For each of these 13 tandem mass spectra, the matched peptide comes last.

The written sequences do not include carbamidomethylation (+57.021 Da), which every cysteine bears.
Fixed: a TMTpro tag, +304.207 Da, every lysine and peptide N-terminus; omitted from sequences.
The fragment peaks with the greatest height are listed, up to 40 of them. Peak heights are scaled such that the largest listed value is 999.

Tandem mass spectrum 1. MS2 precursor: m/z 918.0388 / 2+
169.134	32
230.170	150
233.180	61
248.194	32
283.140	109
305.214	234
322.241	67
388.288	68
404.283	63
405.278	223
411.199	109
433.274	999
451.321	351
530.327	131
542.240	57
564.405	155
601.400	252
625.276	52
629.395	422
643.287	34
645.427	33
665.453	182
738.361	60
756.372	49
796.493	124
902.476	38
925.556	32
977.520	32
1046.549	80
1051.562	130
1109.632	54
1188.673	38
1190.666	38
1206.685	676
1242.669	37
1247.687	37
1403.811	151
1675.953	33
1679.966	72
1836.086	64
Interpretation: QPVPGQQMTLK
How sure: 99%
Formula: C69[13C]14H141N17[15N]4O22S | Theoretical neutral mass: 1834.0632 Da | Precursor mass error: -0.1 ppm
Fragment ions: b(1) at 433.274; y(8) at 1206.685; b(3) at 629.395; y(1) at 451.321; a(3) at 601.400; cleaved tag at 305.214; a(1) at 405.278; y(3) at 665.453; y(2) at 564.405; b(2) at 530.327; y(4) at 796.493; int. PGQQ at 411.199; int. PGQ at 283.140; int. PGQQM at 542.240; y(7) at 1109.632; y(8)-H2O at 1188.673; int. PGQQMT at 643.287

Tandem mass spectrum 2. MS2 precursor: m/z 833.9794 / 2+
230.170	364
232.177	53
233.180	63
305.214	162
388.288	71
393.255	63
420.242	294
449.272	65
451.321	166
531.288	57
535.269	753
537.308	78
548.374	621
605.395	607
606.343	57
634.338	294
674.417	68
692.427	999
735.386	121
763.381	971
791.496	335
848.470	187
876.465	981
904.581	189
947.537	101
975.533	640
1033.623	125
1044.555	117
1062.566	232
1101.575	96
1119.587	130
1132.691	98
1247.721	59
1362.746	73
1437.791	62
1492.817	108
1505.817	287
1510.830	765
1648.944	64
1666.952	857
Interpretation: DDVELVSGPK
How sure: 99%
Formula: C61[13C]14H125N13[15N]4O24 | Theoretical neutral mass: 1665.9434 Da | Precursor mass error: +0.5 ppm
Fragment ions: y(4) at 692.427; b(5) at 876.465; b(4) at 763.381; precursor at 1666.952; b(2) at 535.269; b(6) at 975.533; y(2) at 548.374; y(3) at 605.395; y(5) at 791.496; b(1) at 420.242; b(3) at 634.338; b(7) at 1062.566; y(6) at 904.581; a(5) at 848.470; y(1) at 451.321; cleaved tag at 305.214; b(8) at 1119.587; y(7) at 1033.623; a(4) at 735.386; b(7)-H2O at 1044.555; a(6) at 947.537; y(8) at 1132.691; b(8)-H2O at 1101.575; y(4)-H2O at 674.417; y(9) at 1247.721; a(3) at 606.343

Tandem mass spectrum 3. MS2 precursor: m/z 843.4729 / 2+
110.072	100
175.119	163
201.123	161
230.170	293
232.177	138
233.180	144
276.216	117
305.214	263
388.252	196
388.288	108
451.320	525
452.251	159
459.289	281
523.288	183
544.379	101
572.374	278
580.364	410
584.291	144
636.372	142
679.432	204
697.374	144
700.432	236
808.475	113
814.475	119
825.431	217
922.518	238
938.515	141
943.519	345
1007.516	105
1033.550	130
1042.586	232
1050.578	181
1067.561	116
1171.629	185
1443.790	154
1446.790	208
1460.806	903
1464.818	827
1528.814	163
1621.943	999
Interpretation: MQSINEDLK
How sure: 90%
Formula: C60[13C]14H126N14[15N]4O23S | Theoretical neutral mass: 1684.9315 Da | Precursor mass error: -0.2 ppm
Fragment ions: y(1) at 451.320; cleaved tag at 305.214; y(5) at 922.518; y(3) at 679.432; y(4) at 808.475; b(6) at 1007.516

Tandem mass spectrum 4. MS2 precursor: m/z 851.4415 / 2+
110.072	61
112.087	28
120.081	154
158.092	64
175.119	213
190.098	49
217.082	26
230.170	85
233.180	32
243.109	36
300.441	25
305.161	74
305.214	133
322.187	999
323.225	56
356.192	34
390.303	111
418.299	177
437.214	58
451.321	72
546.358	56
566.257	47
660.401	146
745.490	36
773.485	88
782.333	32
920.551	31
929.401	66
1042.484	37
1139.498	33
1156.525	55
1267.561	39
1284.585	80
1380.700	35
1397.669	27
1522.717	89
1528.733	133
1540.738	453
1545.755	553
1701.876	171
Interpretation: IQNIFSEEDFR
How sure: 99%
Formula: C70[13C]7H117N17[15N]2O24 | Theoretical neutral mass: 1700.8694 Da | Precursor mass error: -0.6 ppm
Fragment ions: y(2) at 322.187; y(1) at 175.119; b(1) at 418.299; precursor at 1701.876; F immonium at 120.081; b(3) at 660.401; cleaved tag at 305.214; a(1) at 390.303; b(4) at 773.485; y(10) at 1284.585; y(2)-NH3 at 305.161; y(7) at 929.401; y(1)-NH3 at 158.092; y(3) at 437.214; b(2) at 546.358; y(9) at 1156.525; y(4) at 566.257; y(10)-NH3 at 1267.561; y(8) at 1042.484; int. QN at 243.109; a(4) at 745.490; b(9) at 1380.700; int. QNI at 356.192; y(9)-NH3 at 1139.498; y(6) at 782.333; b(5) at 920.551; R-NH3 immonium at 112.087; int. SE at 217.082

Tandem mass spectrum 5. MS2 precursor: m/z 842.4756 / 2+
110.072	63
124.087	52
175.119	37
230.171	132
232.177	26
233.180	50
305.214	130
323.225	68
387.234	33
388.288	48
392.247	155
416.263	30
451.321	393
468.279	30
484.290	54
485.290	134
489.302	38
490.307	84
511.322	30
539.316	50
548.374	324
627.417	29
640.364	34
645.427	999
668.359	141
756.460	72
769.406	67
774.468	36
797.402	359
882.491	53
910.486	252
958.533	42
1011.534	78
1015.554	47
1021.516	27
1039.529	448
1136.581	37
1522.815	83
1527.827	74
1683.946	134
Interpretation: SFEELEPPK
How sure: 99%
Formula: C65[13C]14H124N12[15N]4O23 | Theoretical neutral mass: 1682.9376 Da | Precursor mass error: -0.6 ppm
Fragment ions: y(3) at 645.427; b(6) at 1039.529; y(1) at 451.321; b(4) at 797.402; y(2) at 548.374; b(5) at 910.486; b(1) at 392.247; b(3) at 668.359; precursor at 1683.946; cleaved tag at 305.214; a(6) at 1011.534; y(4)-H2O at 756.460; a(4) at 769.406; a(5) at 882.491; b(2) at 539.316; b(7) at 1136.581; y(4) at 774.468; a(3) at 640.364; a(2) at 511.322; y(3)-H2O at 627.417; b(6)-H2O at 1021.516

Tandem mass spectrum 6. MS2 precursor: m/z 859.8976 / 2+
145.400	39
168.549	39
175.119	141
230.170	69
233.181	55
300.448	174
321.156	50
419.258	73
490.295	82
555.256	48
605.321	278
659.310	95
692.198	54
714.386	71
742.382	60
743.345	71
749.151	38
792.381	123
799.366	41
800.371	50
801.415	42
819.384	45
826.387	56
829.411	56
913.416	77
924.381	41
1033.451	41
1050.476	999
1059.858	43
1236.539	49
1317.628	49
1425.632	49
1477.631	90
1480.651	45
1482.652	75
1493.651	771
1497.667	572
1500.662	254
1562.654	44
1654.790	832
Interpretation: NADHSM(+15.99)NYQYR
How sure: 90%
Formula: C66[13C]7H108N20[15N]2O24S | Theoretical neutral mass: 1717.7803 Da | Precursor mass error: +0.2 ppm
Fragment ions: y(8)-CH4SO at 1050.476; b(3) at 605.321; y(1) at 175.119; b(2) at 490.295; y(7)-CH4SO at 913.416; b(1) at 419.258; y(5) at 743.345; a(4) at 714.386; b(4) at 742.382; b(5) at 829.411; y(6)-CH4SO at 826.387; y(2)-NH3 at 321.156; b(8)-NH3 at 1236.539; a(5) at 801.415

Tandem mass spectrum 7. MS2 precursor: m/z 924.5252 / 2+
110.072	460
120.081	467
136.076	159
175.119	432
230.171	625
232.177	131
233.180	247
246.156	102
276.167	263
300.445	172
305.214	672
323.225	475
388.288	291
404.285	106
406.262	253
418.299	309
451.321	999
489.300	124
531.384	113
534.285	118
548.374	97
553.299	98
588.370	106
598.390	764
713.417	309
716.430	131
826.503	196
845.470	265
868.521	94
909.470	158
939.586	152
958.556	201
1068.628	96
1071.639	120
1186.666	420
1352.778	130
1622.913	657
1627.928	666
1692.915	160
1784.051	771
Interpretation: TM(+15.99)VQELLDFK
How sure: 99%
Formula: C71[13C]14H140N14[15N]4O24S | Theoretical neutral mass: 1847.0360 Da | Precursor mass error: -0.1 ppm
Fragment ions: y(1) at 451.321; y(2) at 598.390; cleaved tag at 305.214; F immonium at 120.081; b(8)-CH4SO at 1186.666; y(3) at 713.417; b(5)-CH4SO at 845.470; b(1) at 406.262; b(6)-CH4SO at 958.556; y(4) at 826.503; b(5) at 909.470; y(5) at 939.586; b(4)-CH4SO at 716.430; b(2)-CH4SO at 489.300; b(7)-CH4SO at 1071.639; b(3)-CH4SO at 588.370; b(2) at 553.299; y(6) at 1068.628

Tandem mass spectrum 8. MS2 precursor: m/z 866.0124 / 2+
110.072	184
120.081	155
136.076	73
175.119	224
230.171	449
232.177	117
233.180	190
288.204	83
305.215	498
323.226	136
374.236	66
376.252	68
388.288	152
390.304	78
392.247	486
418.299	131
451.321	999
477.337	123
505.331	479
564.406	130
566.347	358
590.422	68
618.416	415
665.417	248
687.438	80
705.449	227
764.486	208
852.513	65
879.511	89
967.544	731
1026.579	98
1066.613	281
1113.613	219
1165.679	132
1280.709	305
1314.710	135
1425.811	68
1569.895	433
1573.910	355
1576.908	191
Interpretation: SLLSFDVVDK
How sure: 99%
Formula: C67[13C]14H133N13[15N]4O23 | Theoretical neutral mass: 1730.0111 Da | Precursor mass error: -0.5 ppm
Fragment ions: y(1) at 451.321; b(6) at 967.544; cleaved tag at 305.215; b(1) at 392.247; b(2) at 505.331; b(3) at 618.416; y(2) at 566.347; b(9) at 1280.709; b(7) at 1066.613; y(3) at 665.417; b(4) at 705.449; y(7) at 1113.613; y(4) at 764.486; F immonium at 120.081; b(8) at 1165.679; a(2) at 477.337; y(6) at 1026.579; y(5) at 879.511; b(4)-H2O at 687.438; a(3) at 590.422; b(5) at 852.513

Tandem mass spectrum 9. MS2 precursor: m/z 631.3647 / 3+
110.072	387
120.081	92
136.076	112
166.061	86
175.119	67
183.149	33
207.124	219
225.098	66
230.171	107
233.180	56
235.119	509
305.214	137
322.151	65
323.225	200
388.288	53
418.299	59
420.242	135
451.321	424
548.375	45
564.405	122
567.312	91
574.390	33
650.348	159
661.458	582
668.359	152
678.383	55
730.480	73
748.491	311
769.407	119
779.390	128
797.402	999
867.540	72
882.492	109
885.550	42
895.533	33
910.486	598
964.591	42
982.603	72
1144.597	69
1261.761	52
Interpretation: DFTELPHSPLK
How sure: 99%
Formula: C75[13C]14H140N16[15N]4O24 | Theoretical neutral mass: 1891.0700 Da | Precursor mass error: +1.2 ppm
Fragment ions: b(4) at 797.402; b(5) at 910.486; y(3) at 661.458; int. PH at 235.119; y(1) at 451.321; H immonium at 110.072; y(4) at 748.491; int. PH-CO at 207.124; b(3)-H2O at 650.348; b(3) at 668.359; cleaved tag at 305.214; b(1) at 420.242; b(4)-H2O at 779.390; y(2) at 564.405; a(4) at 769.407; a(5) at 882.492; F immonium at 120.081; b(2) at 567.312; y(4)-H2O at 730.480; y(5)-H2O at 867.540; y(6) at 982.603; b(7) at 1144.597; int. HS at 225.098; int. PHS at 322.151; y(6)-H2O at 964.591; y(5) at 885.550

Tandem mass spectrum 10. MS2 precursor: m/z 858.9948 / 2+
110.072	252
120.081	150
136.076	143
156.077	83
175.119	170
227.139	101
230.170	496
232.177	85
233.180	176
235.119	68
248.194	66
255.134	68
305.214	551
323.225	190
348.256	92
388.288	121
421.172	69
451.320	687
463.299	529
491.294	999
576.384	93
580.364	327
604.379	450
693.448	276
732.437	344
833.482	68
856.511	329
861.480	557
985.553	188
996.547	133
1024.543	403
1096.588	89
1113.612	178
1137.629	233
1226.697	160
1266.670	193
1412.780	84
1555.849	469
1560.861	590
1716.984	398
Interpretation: WIQEYLEK
How sure: 99%
Formula: C69[13C]14H127N13[15N]4O21 | Theoretical neutral mass: 1715.9744 Da | Precursor mass error: +0.4 ppm
Fragment ions: b(1) at 491.294; y(1) at 451.320; b(4) at 861.480; cleaved tag at 305.214; a(1) at 463.299; b(2) at 604.379; b(5) at 1024.543; precursor at 1716.984; b(3) at 732.437; y(4) at 856.511; y(2) at 580.364; y(3) at 693.448; b(6) at 1137.629; b(7) at 1266.670; y(5) at 985.553; y(6) at 1113.612; y(7) at 1226.697; Y immonium at 136.076; a(5) at 996.547; a(2) at 576.384; y(6)-NH3 at 1096.588; int. QEY at 421.172; a(4) at 833.482

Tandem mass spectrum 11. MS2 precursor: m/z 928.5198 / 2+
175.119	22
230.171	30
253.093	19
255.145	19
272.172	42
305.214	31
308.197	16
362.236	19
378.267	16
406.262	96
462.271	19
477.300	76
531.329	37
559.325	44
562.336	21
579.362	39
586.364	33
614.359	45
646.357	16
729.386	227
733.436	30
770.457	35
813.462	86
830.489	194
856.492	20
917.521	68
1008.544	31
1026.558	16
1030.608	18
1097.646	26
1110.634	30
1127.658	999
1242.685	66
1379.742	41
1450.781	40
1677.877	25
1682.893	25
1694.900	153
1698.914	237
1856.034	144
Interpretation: TAHDPISPPGPPIPR
How sure: 99%
Formula: C78[13C]7H135N21[15N]2O23 | Theoretical neutral mass: 1855.0277 Da | Precursor mass error: -1.4 ppm
Fragment ions: y(11) at 1127.658; b(4) at 729.386; y(8) at 830.489; precursor at 1856.034; b(1) at 406.262; y(8)-NH3 at 813.462; b(2) at 477.300; y(9) at 917.521; y(12) at 1242.685; b(3) at 614.359; int. PPGPPI at 559.325; y(2) at 272.172; y(13) at 1379.742; y(14) at 1450.781; y(5) at 579.362; a(3) at 586.364; cleaved tag at 305.214; b(7)-H2O at 1008.544; y(7) at 733.436; y(11)-NH3 at 1110.634; y(1) at 175.119; y(5)-NH3 at 562.336; int. PGPPI at 462.271; int. HD at 253.093; y(2)-NH3 at 255.145; y(10) at 1030.608; b(7) at 1026.558; int. PPI at 308.197; a(1) at 378.267

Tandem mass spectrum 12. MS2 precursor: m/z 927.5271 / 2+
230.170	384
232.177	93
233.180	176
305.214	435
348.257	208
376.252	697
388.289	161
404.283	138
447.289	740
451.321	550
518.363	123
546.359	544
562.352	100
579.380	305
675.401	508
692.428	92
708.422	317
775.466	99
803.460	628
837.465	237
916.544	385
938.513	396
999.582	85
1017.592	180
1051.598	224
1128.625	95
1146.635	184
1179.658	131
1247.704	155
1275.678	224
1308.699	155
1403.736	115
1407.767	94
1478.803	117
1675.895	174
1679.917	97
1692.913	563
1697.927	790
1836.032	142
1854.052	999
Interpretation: AAVEQLTEEQK
How sure: 99%
Formula: C68[13C]14H138N16[15N]4O27 | Theoretical neutral mass: 1853.0391 Da | Precursor mass error: +0.3 ppm
Fragment ions: precursor at 1854.052; b(2) at 447.289; b(1) at 376.252; b(5) at 803.460; y(1) at 451.321; b(3) at 546.359; b(4) at 675.401; cleaved tag at 305.214; y(5) at 938.513; b(6) at 916.544; y(3) at 708.422; y(2) at 579.380; y(4) at 837.465; b(9) at 1275.678; y(6) at 1051.598; a(1) at 348.257; b(8) at 1146.635; b(7) at 1017.592; y(8) at 1308.699; y(7) at 1179.658; a(3) at 518.363; y(10) at 1478.803; b(10) at 1403.736; y(2)-NH3 at 562.352; a(5) at 775.466; b(8)-H2O at 1128.625; y(9) at 1407.767; b(7)-H2O at 999.582

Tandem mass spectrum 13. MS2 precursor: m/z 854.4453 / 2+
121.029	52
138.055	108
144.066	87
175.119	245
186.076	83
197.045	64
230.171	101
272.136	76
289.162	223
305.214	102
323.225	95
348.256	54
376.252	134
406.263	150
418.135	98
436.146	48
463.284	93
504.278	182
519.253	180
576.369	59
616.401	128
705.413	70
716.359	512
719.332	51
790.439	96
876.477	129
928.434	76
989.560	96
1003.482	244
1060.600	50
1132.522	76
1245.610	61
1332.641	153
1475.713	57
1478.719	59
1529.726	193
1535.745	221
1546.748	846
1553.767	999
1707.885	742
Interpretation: ASLEGNLAETENR
How sure: 99%
Formula: C64[13C]7H119N19[15N]2O27 | Theoretical neutral mass: 1706.8760 Da | Precursor mass error: +0.0 ppm
Fragment ions: precursor at 1707.885; y(1) at 175.119; y(9) at 1003.482; y(2) at 289.162; y(4) at 519.253; y(12) at 1332.641; b(1) at 376.252; b(6) at 876.477; cleaved tag at 305.214; b(7) at 989.560; b(2) at 463.284; y(2)-NH3 at 272.136; y(10) at 1132.522; b(4) at 705.413; y(11) at 1245.610; b(3) at 576.369; a(1) at 348.256; y(6) at 719.332; b(8) at 1060.600

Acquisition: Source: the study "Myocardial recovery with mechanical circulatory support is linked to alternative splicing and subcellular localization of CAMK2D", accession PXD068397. Organism(s): Homo sapiens. Proteins were subjected to digestion with trypsin. The spectra were recorded on Q Exactive HF-X. These are deconvoluted peaks, so an ion of higher charge, the precursor included, can appear at its 1+ m/z.